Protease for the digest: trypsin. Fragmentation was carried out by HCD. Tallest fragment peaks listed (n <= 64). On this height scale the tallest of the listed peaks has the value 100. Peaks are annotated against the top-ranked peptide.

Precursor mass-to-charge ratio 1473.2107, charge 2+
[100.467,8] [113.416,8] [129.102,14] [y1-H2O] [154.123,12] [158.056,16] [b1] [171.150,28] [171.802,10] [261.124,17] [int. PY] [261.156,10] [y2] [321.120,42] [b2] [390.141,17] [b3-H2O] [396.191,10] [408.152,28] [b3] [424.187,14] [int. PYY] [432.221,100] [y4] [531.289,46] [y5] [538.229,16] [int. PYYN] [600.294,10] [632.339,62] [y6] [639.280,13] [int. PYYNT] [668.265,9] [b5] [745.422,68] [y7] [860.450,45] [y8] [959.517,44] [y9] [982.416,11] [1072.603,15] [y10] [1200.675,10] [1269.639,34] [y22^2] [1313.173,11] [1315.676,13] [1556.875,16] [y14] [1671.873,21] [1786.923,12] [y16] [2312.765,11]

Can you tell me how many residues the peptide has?
It has 25 residues.

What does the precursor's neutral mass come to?
2944.407 Da, from (m/z − 1.00728) × 2.

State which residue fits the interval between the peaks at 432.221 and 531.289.
gap=99.068; residue=valine (V); residue mass=99.068

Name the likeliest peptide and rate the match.
1) (carb)-NYSPYYNTIDDLKDQIVDLTVGNNK - 0.85